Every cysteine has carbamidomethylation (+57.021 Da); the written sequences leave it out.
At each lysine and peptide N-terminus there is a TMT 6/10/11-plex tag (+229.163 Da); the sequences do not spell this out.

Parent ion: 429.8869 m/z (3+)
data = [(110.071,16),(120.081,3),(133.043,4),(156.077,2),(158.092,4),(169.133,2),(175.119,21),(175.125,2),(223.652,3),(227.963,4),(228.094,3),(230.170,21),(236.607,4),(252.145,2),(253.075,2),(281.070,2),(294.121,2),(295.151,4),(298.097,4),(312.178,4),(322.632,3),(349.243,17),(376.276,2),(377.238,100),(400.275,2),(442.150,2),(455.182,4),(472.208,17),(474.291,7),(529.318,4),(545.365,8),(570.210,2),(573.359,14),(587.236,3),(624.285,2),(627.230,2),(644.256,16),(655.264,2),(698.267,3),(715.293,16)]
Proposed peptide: FPVAGDCHR
Conf.: 0.99
Alternative assignments: none
Mods: only the fixed ones; Molecular formula: C53[13C]4H87N16[15N]O15S; Calculated monoisotopic mass: 1286.6393 Da; Precursor mass error: -0.3 ppm; Organism: Drosophila melanogaster; Observed mass: 1286.639 Da; Order not fixed by the main ion series: none
Assigned peaks: 110.071 (Imm-H), 120.081 (Imm-F), 133.043 (Imm-C(cam)), 158.092 (y1-NH3), 175.119 (y1), 228.094 (y3-NH3++), 230.170 (tag ion), 236.607 (y3++), 294.121 (y4++), 295.151 (y2-NH3), 298.097 (int. CH), 312.178 (y2), 322.632 (y5++), 349.243 (a1), 377.238 (b1), 455.182 (y3-NH3), 472.208 (y3), 474.291 (b2), 545.365 (a3), 570.210 (y4-NH3), 573.359 (b3), 587.236 (y4), 627.230 (y5-NH3), 644.256 (y5), 698.267 (y6-NH3), 715.293 (y6)

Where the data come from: The sample material stems from Drosophila melanogaster. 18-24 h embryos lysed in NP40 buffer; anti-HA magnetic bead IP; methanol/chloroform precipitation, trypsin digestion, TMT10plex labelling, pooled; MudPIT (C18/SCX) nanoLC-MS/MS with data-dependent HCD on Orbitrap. Protease: trypsin. Spectra from Orbitrap Fusion, fragmentation method HCD.